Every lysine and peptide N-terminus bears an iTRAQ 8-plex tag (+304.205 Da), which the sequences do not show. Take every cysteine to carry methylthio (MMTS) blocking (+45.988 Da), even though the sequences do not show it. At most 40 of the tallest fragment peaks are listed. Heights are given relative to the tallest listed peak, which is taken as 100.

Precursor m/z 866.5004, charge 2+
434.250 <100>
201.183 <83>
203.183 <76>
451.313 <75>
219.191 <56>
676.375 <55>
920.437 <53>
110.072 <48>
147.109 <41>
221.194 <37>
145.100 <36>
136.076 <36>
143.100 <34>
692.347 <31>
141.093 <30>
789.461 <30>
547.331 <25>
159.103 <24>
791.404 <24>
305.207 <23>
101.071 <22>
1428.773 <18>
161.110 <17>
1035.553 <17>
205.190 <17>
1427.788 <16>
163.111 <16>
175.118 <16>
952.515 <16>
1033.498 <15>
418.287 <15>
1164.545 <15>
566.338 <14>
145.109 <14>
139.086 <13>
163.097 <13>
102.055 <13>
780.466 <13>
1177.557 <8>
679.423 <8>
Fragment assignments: 451.313 -> y(1) +K, 566.338 -> y(2) +D, 679.423 -> y(3) +I, 780.466 -> y(4) +T, 434.250 -> b(1) +E, 547.331 -> b(2) +I, 676.375 -> b(3) +E, 789.461 -> b(4) +L, 952.515 -> b(5) +Y, 1035.553 -> b(6)-H2O, 102.055 -> immonium E, 136.076 -> immonium Y, 305.207 -> cleaved tag
Match: EIELYTIDK 99%
Intensity explained: 35%
Bonds covered: 8 of 8
Protein match: Tissue-type plasminogen activator (Plat, A0A0V1JRY1)
Organism: Trichinella pseudospiralis
Precursor neutral mass: 1730.986 Da
Cleavage: one end was not made by the enzyme
Stretches of unproven order: none

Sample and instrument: Taxonomy: Trichinella pseudospiralis. ES proteins digested enzymatically, labelled with iTRAQ (113/117 USA, 114/118 AUS, 115/119 RUS), pooled and fractionated; LC-MS/MS on Q Exactive. Recorded for this sample: material: excretory-secretory products of muscle larvae; time: muscle larva stage; isolates mixed: USA, Australia, Russia (2 channels each). The peptides result from digestion with trypsin. Acquisition was done on Q Exactive.